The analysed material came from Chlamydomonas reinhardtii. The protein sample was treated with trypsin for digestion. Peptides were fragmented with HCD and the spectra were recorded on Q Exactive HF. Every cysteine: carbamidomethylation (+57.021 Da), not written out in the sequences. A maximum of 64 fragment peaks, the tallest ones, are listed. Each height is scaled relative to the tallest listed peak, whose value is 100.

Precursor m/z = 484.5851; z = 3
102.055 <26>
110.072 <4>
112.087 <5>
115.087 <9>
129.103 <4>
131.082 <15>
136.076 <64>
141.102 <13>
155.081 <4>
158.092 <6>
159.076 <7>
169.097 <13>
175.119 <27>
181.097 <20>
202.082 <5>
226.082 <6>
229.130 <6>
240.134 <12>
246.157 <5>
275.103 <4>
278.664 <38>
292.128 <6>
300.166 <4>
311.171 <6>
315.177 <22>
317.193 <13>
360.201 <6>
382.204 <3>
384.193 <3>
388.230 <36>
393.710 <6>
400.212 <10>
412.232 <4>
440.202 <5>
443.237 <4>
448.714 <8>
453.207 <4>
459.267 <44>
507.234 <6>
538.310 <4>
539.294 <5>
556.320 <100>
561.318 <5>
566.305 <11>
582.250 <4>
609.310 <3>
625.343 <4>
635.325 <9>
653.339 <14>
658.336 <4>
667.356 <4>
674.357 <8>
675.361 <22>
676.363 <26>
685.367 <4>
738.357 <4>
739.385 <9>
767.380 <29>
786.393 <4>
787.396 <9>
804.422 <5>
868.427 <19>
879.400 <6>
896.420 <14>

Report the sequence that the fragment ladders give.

The precursor sits at m/z 484.5851 with charge 3+, so the neutral mass is 1450.733 Da.

Start at 19.018 (water plus a proton) and follow the y series from the C-terminus:
y1 175.119: +156.101 = R
y2 246.157: +71.038 = A
y3 317.193: +71.036 = A
y4 388.230: +71.037 = A
y5 459.267: +71.037 = A
y6 556.320: +97.053 = P
y7 685.367: +129.047 = E
What remains between the final y ion and the whole peptide (MH+)? 766.37 = a gap, left open

The b-ion series, read from the N-terminus, with a start of 1.007 (one proton):
b2 159.076: +158.069 = a gap that may be A + S, or G + T (this step gives no order)
b3 315.177: +156.101 = R
b4 412.232: +97.055 = P
b6 566.305: +154.073 = a gap that may be G + P (this step gives no order)
b7 653.339: +87.034 = S
b8 767.380: +114.041 = N
b9 896.420: +129.040 = E

Putting the steps together: [158.069 Da]RP[154.073 Da]SNEPAAAAR. This is not a full sequence.

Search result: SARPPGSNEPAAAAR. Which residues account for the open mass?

SA accounts for the 158.069 gap (calc. 158.069).
PG accounts for the 154.073 gap (calc. 154.074).
Total: 1450.728 Da calculated, 1450.733 Da from the precursor.

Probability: 0.99
Fragment assignments: 556.320 y6 | 459.267 y5 | 278.664 y6 2+ | 388.230 y4 | 767.380 b8 | 175.119 y1 | 102.055 imm E | 315.177 b3 | 868.427 y9-H2O | 131.082 a2 | 896.420 b9 | 653.339 b7 | 169.097 internal PA | 141.102 internal PA-CO | 317.193 y3 | 240.134 internal PAA | 566.305 b6 | 739.385 a8 | 635.325 b7-H2O | 448.714 b9 2+ | 159.076 b2 | 311.171 internal PAAA | 879.400 b9-NH3 | 158.092 b3 2+ | 229.130 y2-NH3 | 539.294 y6-NH3 | 440.202 b9-NH3 2+ | 246.157 y2 | 112.087 imm R-NH3 | 202.082 internal SN | 625.343 a7 | 538.310 a6 | 582.250 internal PPGSNE | 300.166 y3-NH3 | 667.356 y7-H2O | 412.232 b4 | 453.207 internal PPGSN | 685.367 y7 | 155.081 internal PG | 384.193 b8 2+